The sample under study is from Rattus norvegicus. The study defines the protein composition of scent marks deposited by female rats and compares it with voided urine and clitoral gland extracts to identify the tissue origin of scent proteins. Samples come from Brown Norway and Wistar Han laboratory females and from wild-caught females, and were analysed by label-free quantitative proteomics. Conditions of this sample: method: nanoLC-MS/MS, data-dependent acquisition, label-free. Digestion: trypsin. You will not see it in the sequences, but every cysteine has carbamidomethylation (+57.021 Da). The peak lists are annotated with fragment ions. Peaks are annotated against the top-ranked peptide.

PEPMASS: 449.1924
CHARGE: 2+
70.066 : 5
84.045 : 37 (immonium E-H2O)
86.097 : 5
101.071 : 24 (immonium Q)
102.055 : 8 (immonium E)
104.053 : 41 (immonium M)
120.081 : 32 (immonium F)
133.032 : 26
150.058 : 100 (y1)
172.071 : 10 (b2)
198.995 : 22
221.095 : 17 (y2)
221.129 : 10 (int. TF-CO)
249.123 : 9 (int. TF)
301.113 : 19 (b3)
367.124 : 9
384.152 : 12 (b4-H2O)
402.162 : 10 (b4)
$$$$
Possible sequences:
  NGETFQAM (0.99)
Precursor error: +0.5 ppm; Matched intensity: 83%; Backbone bonds with an ion: 5 of 7; Precursor neutral mass: 896.370 Da; Specificity: one end was not made by the enzyme; Residues whose order the peaks leave open: N1-G2, F5-Q6